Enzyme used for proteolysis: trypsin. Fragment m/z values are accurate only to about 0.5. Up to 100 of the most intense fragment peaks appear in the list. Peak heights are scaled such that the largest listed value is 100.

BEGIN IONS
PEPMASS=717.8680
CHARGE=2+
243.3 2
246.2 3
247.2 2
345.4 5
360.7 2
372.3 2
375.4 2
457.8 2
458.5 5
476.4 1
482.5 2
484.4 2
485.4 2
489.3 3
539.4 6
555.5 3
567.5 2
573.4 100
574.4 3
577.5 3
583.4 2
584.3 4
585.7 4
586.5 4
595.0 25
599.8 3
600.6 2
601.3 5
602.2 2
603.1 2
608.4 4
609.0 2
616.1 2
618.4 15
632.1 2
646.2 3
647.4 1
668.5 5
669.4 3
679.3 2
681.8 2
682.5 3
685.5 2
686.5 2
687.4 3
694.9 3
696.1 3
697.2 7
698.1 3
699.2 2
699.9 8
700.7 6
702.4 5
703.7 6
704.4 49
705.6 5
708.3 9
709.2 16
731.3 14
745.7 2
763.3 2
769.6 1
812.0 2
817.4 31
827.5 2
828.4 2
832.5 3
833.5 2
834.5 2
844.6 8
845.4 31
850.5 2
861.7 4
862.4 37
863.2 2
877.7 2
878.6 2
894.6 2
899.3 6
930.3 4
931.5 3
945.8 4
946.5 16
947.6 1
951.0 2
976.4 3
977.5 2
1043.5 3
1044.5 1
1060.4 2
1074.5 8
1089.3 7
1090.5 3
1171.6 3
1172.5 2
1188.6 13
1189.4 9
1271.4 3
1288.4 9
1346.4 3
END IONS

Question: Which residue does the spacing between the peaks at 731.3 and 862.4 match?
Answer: The two peaks differ by 131.1; this matches methionine (M), residue mass 131.0.

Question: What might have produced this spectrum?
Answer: VFNQELMPTEVK
ID confidence: confident

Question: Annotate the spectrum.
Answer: 246.2 [y2]; 489.3 [b4]; 573.4 [y5]; 574.4 [y5 M+1]; 595.0 [y10++]; 601.3 [b5-NH3]; 602.2 [b5-NH3 M+1]; 618.4 [b5]; 668.5 [y11++]; 704.4 [y6]; 705.6 [y6 M+1]; 709.2 [precursor-H2O++]; 731.3 [b6]; 817.4 [y7]; 845.4 [b7-NH3]; 862.4 [b7]; 863.2 [b7 M+1]; 946.5 [y8]; 947.6 [y8 M+1]; 1043.5 [b9-NH3]; 1044.5 [b9-NH3 M+1]; 1074.5 [y9]; 1188.6 [y10]; 1189.4 [y10 M+1]